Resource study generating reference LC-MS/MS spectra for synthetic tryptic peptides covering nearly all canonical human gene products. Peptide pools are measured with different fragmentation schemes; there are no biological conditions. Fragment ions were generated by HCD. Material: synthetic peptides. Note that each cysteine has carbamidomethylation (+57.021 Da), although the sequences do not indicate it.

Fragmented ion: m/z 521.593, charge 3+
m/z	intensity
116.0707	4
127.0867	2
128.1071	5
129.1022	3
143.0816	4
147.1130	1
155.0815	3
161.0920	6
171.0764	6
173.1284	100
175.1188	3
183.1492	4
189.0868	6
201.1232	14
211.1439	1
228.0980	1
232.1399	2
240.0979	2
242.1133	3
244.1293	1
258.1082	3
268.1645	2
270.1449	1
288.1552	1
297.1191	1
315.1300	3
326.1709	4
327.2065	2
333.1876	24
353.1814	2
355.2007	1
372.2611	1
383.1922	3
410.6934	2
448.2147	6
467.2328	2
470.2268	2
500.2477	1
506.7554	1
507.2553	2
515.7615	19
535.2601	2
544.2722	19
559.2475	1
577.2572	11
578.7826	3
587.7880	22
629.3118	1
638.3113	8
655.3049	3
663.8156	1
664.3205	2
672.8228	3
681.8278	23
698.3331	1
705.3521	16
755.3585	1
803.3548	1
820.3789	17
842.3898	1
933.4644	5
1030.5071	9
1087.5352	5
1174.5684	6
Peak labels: {"y1+ +R": 175.1188, "y2+ +G": 232.1399, "y3+ +T": 333.1876, "y4+ +D": 448.2147, "y5+ +E": 577.2572, "y6+ +K": 705.3521, "y6++": 353.1814, "y7+ +D": 820.3789, "y7++": 410.6934, "y8+ +L": 933.4644, "y8++": 467.2328, "y9+ +P": 1030.5071, "y9++": 515.7615, "y10+ +G": 1087.5352, "y10++": 544.2722, "y11+ +S": 1174.5684, "y11++": 587.7880, "y12++ +T": 638.3113, "y13++ +S": 681.8278, "b2+ +SI": 201.1232, "b3+ +S": 288.1552, "y5-H2O+": 559.2475, "y7-NH3+": 803.3548, "y9-H2O++": 506.7554, "y11-H2O++": 578.7826, "y12-H2O++": 629.3118, "y13-H2O++": 672.8228, "b3-H2O+": 270.1449, "a2+": 173.1284, "int. GP-CO": 127.0867, "int. GP": 155.0815, "int. ST-CO": 161.0920, "int. ST-H2O": 171.0764, "int. PL-CO": 183.1492, "int. ST": 189.0868, "int. PL": 211.1439, "int. SGP": 242.1133, "int. DK": 244.1293, "int. GPL": 268.1645, "int. PLD": 326.1709, "int. GPLD": 383.1922, "int. PLDKED": 698.3331}
Top candidate: SISTSGPLDKEDTGR
Posterior probability: 99%
Mods: none
Theoretical neutral mass: 1561.7584 Da
Explained intensity: 89%
Backbone bonds with an ion: 13 of 14
Order not fixed by the main ion series: S1-I2